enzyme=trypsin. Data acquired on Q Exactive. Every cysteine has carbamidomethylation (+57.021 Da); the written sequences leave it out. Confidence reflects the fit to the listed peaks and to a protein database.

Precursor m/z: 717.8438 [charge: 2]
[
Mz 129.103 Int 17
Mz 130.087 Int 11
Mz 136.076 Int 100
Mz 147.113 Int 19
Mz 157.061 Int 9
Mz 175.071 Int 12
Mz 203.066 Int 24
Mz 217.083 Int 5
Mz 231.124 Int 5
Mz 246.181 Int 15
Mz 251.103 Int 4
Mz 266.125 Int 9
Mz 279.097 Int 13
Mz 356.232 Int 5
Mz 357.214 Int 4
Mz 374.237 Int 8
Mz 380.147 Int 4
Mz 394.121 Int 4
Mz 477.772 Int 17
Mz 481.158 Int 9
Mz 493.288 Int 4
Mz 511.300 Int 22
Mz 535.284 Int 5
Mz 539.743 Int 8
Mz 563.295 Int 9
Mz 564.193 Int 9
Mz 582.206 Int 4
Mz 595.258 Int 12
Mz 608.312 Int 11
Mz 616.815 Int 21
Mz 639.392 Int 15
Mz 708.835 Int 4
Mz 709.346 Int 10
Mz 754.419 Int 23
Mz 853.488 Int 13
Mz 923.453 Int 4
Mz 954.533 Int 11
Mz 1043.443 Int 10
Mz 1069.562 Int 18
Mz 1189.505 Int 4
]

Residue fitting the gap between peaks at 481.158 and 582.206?
The gap equals 101.048 and corresponds to threonine (T), which has a residue mass of 101.048.

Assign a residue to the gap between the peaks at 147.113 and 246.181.
A gap of 99.068 fits valine (V), residue mass 99.068.

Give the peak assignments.
147.113 y1 +K; 246.181 y2 +V; 374.237 y3 +Q; 511.300 y4 +H; 639.392 y5 +K; 754.419 y6 +D; 853.488 y7 +V; 954.533 y8 +T; 477.772 y8²⁺; 1069.562 y9 +D; 535.284 y9²⁺; 616.815 y10²⁺ +Y; 203.066 b2 +SD; 481.158 b4 +YD; 582.206 b5 +T; 1189.505 b10; 595.258 b10²⁺; 129.103 y1-H2O; 130.087 y1-NH3; 357.214 y3-NH3; 493.288 y4-H2O; 564.193 b5-H2O; 1043.443 b9-H2O; 175.071 a2; 708.835 p-H2O²⁺; 217.083 int(DT); 251.103 int(DY-CO); 266.125 int(HQ); 279.097 int(DY); 380.147 int(YDT); 394.121 int(DYD); 136.076 imm. Y

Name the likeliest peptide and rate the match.
1. SDYDTVDKHQVK (confidence 99%)